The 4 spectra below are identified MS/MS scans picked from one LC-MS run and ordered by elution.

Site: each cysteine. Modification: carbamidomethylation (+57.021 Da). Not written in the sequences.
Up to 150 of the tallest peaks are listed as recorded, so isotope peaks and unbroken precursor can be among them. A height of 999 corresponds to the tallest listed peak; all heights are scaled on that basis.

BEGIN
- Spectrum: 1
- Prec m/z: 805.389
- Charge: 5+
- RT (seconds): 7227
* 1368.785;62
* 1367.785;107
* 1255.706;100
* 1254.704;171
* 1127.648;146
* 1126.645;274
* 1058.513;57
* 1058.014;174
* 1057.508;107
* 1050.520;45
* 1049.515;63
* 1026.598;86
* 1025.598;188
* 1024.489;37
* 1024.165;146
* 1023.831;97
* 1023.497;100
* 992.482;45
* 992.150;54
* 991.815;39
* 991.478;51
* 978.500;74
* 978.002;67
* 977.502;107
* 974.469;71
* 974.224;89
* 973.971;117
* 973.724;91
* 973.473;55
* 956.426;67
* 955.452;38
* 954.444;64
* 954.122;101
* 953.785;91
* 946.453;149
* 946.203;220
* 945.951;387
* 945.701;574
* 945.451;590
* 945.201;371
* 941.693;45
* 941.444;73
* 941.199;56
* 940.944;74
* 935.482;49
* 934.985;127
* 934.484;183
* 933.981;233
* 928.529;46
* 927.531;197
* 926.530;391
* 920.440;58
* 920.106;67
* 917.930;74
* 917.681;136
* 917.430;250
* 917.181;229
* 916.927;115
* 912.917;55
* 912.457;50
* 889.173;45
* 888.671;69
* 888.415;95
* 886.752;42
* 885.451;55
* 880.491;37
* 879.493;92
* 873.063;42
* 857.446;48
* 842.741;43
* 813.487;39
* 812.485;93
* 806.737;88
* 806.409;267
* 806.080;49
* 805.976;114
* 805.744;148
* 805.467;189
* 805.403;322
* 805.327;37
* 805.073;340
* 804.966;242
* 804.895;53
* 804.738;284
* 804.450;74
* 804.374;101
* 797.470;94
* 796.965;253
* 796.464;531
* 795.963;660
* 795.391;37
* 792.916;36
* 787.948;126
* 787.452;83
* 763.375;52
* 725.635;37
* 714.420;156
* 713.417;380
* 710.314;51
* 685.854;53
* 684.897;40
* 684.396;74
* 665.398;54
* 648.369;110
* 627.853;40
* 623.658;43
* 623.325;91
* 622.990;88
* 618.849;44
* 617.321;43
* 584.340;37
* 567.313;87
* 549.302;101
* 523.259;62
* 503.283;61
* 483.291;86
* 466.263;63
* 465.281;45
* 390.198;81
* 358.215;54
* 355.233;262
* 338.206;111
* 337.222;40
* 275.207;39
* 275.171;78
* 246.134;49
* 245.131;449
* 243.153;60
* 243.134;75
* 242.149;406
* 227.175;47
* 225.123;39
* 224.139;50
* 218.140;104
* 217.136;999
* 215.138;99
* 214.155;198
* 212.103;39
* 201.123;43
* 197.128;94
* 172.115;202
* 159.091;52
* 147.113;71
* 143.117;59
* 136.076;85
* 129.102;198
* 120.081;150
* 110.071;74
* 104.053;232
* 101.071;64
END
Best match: MLLDSEQHPCQLKDNVCSPGGATIHALHFLESGGFR with an M+1 precursor
Assignment confidence: fairly high, 85%
Runners-up: none found
Assigned peaks: 523.259 y5, 912.457 y8, 1049.515 y9, 617.321 y11²⁺, 685.854 y12²⁺, 792.916 y14²⁺, 885.451 y17²⁺, 933.981 y18²⁺, 622.990 y18³⁺, 977.502 y19²⁺, 1057.508 y20²⁺, 1023.497 y28³⁺, 245.131 b2, 358.215 b3, 217.136 a2, 212.103 internal PGG, 101.071 Imm-Q, 104.053 Imm-M, 110.071 Imm-H, 120.081 Imm-F, 218.140 a2 isotope, 246.134 b2 isotope, 623.325 y18³⁺ isotope, 623.658 y18³⁺ 2nd isotope, 934.484 y18²⁺ isotope, 934.985 y18²⁺ 2nd isotope, 935.482 y18²⁺ 3rd isotope, 978.002 y19²⁺ isotope, 978.500 y19²⁺ 2nd isotope, 1023.831 y28³⁺ isotope, 1024.165 y28³⁺ 2nd isotope, 1050.520 y9 isotope, 1058.014 y20²⁺ isotope, 1058.513 y20²⁺ 2nd isotope

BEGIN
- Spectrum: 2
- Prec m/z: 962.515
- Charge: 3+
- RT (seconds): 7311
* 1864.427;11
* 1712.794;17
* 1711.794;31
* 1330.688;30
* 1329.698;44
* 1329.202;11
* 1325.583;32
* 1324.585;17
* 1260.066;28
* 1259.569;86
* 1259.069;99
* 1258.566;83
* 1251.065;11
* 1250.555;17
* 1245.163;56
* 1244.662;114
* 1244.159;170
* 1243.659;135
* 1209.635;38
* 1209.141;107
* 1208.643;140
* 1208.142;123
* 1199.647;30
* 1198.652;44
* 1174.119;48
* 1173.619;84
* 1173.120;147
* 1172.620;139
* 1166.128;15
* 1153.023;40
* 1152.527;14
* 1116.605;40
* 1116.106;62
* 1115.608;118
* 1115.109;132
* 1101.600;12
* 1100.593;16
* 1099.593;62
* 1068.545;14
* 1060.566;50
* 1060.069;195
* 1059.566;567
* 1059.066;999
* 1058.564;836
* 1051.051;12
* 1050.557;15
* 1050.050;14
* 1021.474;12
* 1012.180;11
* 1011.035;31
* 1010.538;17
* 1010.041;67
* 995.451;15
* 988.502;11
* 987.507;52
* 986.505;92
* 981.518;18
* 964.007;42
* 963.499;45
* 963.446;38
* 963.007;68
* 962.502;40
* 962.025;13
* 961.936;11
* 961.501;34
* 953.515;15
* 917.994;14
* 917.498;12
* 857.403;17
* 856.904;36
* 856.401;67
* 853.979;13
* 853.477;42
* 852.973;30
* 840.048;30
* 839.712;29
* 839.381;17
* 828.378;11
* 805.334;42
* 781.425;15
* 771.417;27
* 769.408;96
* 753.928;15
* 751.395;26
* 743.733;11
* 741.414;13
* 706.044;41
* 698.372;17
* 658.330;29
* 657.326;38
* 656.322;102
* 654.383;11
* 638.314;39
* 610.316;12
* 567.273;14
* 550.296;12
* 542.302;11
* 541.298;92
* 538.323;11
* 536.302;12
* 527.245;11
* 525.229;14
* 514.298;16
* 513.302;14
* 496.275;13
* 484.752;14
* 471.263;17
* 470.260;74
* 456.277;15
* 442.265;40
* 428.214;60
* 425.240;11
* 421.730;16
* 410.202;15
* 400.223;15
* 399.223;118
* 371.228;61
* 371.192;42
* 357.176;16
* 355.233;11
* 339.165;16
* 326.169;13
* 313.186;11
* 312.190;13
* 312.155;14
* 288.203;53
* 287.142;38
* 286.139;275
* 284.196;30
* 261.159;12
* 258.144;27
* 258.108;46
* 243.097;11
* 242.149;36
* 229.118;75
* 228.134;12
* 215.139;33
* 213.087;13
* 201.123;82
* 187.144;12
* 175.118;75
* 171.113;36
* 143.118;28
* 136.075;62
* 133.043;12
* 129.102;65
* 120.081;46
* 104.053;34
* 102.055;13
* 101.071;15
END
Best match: DLGLAADLPGGAEGAAAQPQAVLRQPELR with an M+1 precursor
Assignment confidence: fairly high, 90%
Runners-up: none found
Assigned peaks: 175.118 y1, 288.203 y2, 514.298 y4, 456.277 y7²⁺, 852.973 y16²⁺, 917.498 y17²⁺, 1010.041 y20²⁺, 1058.564 y21²⁺, 1115.109 y22²⁺, 1172.620 y23²⁺, 1208.142 y24²⁺, 1243.659 y25²⁺, 229.118 b2, 286.139 b3, 399.223 b4, 470.260 b5, 541.298 b6, 656.322 b7, 769.408 b8, 781.425 y6-NH3, 1050.050 y21-NH3²⁺, 638.314 b7-H2O, 751.395 b8-H2O, 201.123 a2, 258.144 a3, 371.228 a4, 442.265 a5, 513.302 a6, 741.414 a8, 143.118 internal LG-CO, 171.113 internal LG, 242.149 internal GLA, 258.108 internal AAD, 284.196 internal LGL, 313.186 internal GLAA, 326.169 internal DLP, 355.233 internal LGLA, 371.192 internal LAAD, 101.071 Imm-Q, 102.055 Imm-E, 287.142 b3 isotope, 400.223 b4 isotope, 471.263 b5 isotope, 542.302 b6 isotope, 657.326 b7 isotope, 658.330 b7 2nd isotope, 853.477 y16²⁺ isotope, 853.979 y16²⁺ 2nd isotope, 917.994 y17²⁺ isotope, 1010.538 y20²⁺ isotope, 1011.035 y20²⁺ 2nd isotope, 1050.557 y21-NH3²⁺ isotope, 1051.051 y21-NH3²⁺ 2nd isotope, 1059.066 y21²⁺ isotope, 1059.566 y21²⁺ 2nd isotope, 1060.069 y21²⁺ 3rd isotope, 1115.608 y22²⁺ isotope, 1116.106 y22²⁺ 2nd isotope, 1116.605 y22²⁺ 3rd isotope, 1173.120 y23²⁺ isotope, 1173.619 y23²⁺ 2nd isotope, 1174.119 y23²⁺ 3rd isotope, 1208.643 y24²⁺ isotope, 1209.141 y24²⁺ 2nd isotope, 1209.635 y24²⁺ 3rd isotope, 1244.159 y25²⁺ isotope, 1244.662 y25²⁺ 2nd isotope, 1245.163 y25²⁺ 3rd isotope

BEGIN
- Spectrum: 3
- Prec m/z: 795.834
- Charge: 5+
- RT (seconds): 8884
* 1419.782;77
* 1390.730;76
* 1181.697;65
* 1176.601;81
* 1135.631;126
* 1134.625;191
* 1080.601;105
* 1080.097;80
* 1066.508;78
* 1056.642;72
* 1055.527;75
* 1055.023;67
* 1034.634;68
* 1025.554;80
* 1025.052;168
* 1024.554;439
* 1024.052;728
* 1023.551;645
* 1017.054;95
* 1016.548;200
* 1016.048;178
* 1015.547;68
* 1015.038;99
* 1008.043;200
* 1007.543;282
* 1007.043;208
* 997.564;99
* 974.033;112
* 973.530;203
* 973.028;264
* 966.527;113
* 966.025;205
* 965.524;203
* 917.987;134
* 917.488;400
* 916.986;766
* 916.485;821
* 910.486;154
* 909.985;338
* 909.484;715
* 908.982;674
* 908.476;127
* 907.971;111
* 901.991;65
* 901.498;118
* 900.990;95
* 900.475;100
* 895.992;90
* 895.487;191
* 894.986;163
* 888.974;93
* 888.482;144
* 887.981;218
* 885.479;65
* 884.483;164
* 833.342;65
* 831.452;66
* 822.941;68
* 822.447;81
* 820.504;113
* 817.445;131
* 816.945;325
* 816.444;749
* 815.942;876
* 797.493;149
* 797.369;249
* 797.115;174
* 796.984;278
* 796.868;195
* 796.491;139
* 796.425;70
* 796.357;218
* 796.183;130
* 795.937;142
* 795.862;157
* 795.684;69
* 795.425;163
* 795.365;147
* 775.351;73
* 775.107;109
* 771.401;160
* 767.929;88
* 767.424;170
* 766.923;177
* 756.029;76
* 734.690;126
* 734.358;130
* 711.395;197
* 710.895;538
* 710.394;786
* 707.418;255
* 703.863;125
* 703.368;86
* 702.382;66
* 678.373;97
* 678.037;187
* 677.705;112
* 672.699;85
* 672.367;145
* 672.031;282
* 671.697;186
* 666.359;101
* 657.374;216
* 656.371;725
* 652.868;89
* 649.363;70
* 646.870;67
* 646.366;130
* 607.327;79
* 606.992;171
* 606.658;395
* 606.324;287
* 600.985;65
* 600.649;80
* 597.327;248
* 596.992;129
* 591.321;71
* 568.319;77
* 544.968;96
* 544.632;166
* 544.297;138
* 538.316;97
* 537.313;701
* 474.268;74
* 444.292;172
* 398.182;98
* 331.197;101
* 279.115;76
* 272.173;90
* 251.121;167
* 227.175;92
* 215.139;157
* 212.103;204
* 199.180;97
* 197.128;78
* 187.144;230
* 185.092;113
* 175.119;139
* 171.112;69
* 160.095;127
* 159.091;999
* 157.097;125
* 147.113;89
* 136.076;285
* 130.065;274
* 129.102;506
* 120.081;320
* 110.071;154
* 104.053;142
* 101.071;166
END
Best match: KIELFGRPHNVQPNWITLGNQLDGIHLLDPDVVAR
Assignment confidence: high, 98%
Runners-up: none found
Assigned peaks: 175.119 y1, 444.292 y4, 656.371 y6, 771.401 y7, 884.483 y8, 997.564 y9, 1134.625 y10, 652.868 y12²⁺, 766.923 y14²⁺, 887.981 y16²⁺, 916.485 y17²⁺, 973.028 y18²⁺, 1023.551 y19²⁺, 1080.097 y20²⁺, 646.366 b11²⁺, 1419.782 b12, 710.394 b12²⁺, 815.942 b14²⁺, 544.297 b14³⁺, 908.982 b15²⁺, 606.324 b15³⁺, 965.524 b16²⁺, 1016.048 b17²⁺, 677.705 b17³⁺, 822.447 y15-NH3²⁺, 907.971 y17-NH3²⁺, 1015.038 y19-NH3²⁺, 900.475 b15-NH3²⁺, 1007.043 b17-H2O²⁺, 1007.543 b17-NH3²⁺, 171.112 internal LG, 187.144 internal IT-CO, 197.128 internal IT-H2O, 199.180 internal LL-CO, 212.103 internal PN, 215.139 internal IT, 227.175 internal LL, 398.182 internal PNW, 101.071 Imm-Q, 110.071 Imm-H, 120.081 Imm-F, 159.091 Imm-W, 160.095 Imm-W isotope, 544.632 b14³⁺ isotope, 544.968 b14³⁺ 2nd isotope, 606.658 b15³⁺ isotope, 606.992 b15³⁺ 2nd isotope, 607.327 b15³⁺ 3rd isotope, 646.870 b11²⁺ isotope, 657.374 y6 isotope, 678.037 b17³⁺ isotope, 678.373 b17³⁺ 2nd isotope, 710.895 b12²⁺ isotope, 711.395 b12²⁺ 2nd isotope, 767.424 y14²⁺ isotope, 767.929 y14²⁺ 2nd isotope, 816.444 b14²⁺ isotope, 816.945 b14²⁺ 2nd isotope, 817.445 b14²⁺ 3rd isotope, 885.479 y8 isotope, 888.482 y16²⁺ isotope, 908.476 y17-NH3²⁺ isotope, 909.484 b15²⁺ isotope, 909.985 b15²⁺ 2nd isotope, 910.486 b15²⁺ 3rd isotope, 916.986 y17²⁺ isotope, 917.488 y17²⁺ 2nd isotope, 917.987 y17²⁺ 3rd isotope, 966.025 b16²⁺ isotope, 966.527 b16²⁺ 2nd isotope, 973.530 y18²⁺ isotope, 974.033 y18²⁺ 2nd isotope, 1008.043 b17-NH3²⁺ isotope, 1015.547 y19-NH3²⁺ isotope, 1016.548 b17²⁺ isotope, 1017.054 b17²⁺ 2nd isotope, 1024.052 y19²⁺ isotope, 1024.554 y19²⁺ 2nd isotope, 1025.052 y19²⁺ 3rd isotope, 1080.601 y20²⁺ isotope, 1135.631 y10 isotope

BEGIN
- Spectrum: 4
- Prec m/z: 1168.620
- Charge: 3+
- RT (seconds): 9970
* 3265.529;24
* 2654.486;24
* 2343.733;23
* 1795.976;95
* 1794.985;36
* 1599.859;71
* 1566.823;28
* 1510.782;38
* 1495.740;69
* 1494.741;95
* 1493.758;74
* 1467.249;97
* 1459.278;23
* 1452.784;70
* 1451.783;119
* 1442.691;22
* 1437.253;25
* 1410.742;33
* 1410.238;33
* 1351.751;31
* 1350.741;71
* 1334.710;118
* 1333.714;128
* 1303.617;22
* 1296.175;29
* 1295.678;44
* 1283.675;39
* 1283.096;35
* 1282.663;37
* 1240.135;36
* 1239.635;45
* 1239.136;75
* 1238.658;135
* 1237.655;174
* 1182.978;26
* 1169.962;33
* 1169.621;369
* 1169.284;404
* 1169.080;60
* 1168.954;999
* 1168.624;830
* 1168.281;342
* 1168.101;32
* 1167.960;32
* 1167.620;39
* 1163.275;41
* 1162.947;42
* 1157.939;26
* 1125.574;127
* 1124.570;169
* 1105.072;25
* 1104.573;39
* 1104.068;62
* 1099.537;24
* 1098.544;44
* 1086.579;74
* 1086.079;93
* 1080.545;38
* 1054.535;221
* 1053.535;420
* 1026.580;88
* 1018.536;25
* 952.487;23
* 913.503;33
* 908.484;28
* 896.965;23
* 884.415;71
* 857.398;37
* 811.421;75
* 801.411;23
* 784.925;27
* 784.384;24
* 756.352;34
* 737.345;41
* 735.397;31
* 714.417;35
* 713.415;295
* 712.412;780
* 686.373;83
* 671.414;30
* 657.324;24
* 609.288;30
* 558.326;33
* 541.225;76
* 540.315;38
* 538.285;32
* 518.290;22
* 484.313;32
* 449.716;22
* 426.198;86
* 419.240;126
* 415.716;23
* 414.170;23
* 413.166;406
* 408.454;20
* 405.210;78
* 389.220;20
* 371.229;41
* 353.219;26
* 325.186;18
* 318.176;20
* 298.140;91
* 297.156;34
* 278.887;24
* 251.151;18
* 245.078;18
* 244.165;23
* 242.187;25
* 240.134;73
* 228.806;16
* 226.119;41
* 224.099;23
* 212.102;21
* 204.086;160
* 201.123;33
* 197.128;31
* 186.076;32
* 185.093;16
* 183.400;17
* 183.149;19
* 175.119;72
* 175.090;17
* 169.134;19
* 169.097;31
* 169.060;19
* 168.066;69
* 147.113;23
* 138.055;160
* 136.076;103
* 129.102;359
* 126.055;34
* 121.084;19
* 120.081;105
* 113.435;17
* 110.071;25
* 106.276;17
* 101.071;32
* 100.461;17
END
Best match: KLELSDNIISGGLEVLAEKCPNLTYLNLSGNK with an M+1 precursor
Assignment confidence: fairly high, 90%
Runners-up: none found
Assigned peaks: 147.113 y1, 318.176 y3, 405.210 y4, 518.290 y5, 908.484 y8, 1333.714 y12, 1493.758 y13, 811.421 y14²⁺, 1239.136 y23²⁺, 1295.678 y24²⁺, 1566.823 y29²⁺, 242.187 b2, 371.229 b3, 484.313 b4, 686.373 b6, 913.503 b8, 1026.580 b9, 735.397 b14²⁺, 784.925 b15²⁺, 129.102 y1-H2O, 353.219 b3-H2O, 1451.783 b14-H2O, 1168.281 precursor³⁺, 136.076 Imm-Y, 1168.624 precursor³⁺ isotope, 1168.954 precursor³⁺ 2nd isotope, 1169.284 precursor³⁺ 3rd isotope, 1239.635 y23²⁺ isotope, 1240.135 y23²⁺ 2nd isotope, 1296.175 y24²⁺ isotope, 1334.710 y12 isotope, 1452.784 b14-H2O isotope

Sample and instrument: This one is from Homo sapiens. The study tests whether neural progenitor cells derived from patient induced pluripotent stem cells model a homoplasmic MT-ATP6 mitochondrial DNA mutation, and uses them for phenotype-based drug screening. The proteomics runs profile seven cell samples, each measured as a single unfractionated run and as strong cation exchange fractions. Protease: trypsin. The fragments were produced by HCD.